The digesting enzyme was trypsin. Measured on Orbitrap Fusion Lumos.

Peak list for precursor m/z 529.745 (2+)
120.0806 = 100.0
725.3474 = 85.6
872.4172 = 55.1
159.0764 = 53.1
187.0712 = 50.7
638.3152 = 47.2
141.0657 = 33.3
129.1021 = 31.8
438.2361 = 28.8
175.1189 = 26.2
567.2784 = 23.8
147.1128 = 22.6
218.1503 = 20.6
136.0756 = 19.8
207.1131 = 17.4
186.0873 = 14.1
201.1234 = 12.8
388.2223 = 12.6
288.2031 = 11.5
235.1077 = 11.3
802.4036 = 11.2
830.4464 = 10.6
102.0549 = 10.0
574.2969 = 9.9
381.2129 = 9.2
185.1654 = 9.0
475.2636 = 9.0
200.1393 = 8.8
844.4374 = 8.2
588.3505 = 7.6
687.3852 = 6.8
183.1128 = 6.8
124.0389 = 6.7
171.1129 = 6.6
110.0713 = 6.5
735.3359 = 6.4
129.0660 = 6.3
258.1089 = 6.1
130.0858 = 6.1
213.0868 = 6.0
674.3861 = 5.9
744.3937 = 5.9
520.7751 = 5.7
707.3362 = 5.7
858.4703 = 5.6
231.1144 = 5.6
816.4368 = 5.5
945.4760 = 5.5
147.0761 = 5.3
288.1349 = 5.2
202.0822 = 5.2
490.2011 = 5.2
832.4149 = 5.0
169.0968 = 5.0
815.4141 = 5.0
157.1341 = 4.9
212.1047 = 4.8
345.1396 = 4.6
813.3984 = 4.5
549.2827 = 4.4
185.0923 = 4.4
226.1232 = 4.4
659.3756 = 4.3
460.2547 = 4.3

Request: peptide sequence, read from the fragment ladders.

The uncharged mass of the precursor at m/z 529.745 (2+) is 1057.475 Da.

y ladder from the C-terminus, baseline water + proton = 19.018:
y1 147.1128: +128.0950 = K
y2 218.1503: +71.0375 = A
y3 381.2129: +163.0626 = Y
y4 438.2361: +57.0232 = G
y5 567.2784: +129.0423 = E
y6 638.3152: +71.0368 = A
y7 725.3474: +87.0322 = S
y8 872.4172: +147.0698 = F
Whole peptide (MH+) minus the last y ion: 186.07 = perhaps W, or A + D, or E + G (order unknown)

Result: [gap 186.07]FSAEGYAK, incomplete where a mass is shown.

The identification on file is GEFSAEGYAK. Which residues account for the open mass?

The gap of 186.07 is GE, calculated 186.064.
Peptide mass: 1057.472 Da (calculated).

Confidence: 0.99
Peak annotations: imm(E) (102.0549), imm(F) (120.0806), y1-H2O (129.1021), y1-NH3 (130.0858), imm(Y) (136.0756), y1 (147.1128), a2 (159.0764), b2 (187.0712), y2-H2O (200.1393), y2-NH3 (201.1234), FS-CO internal (207.1131), y2 (218.1503), FS internal (235.1077), AEG internal (258.1089), SAEG internal (345.1396), y3 (381.2129), y4 (438.2361), y5 (567.2784), y6 (638.3152), y7-H2O (707.3362), y7 (725.3474), y8 (872.4172)